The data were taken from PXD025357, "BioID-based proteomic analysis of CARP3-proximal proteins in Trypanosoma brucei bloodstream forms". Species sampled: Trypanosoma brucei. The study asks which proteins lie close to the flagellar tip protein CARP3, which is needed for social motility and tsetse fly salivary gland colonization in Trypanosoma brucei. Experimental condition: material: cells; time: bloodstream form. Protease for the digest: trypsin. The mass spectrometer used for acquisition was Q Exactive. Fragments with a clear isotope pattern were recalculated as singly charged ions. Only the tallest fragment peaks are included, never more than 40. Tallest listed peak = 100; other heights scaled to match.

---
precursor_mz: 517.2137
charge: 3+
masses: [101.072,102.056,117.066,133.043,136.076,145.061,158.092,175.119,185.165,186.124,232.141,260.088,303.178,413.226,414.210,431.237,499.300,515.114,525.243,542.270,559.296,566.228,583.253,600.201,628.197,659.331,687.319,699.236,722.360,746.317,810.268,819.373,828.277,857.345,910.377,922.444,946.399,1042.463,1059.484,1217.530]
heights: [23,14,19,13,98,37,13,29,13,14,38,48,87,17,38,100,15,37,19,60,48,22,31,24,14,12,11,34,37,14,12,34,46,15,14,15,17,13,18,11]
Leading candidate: none found
Neutral mass: 1548.619 Da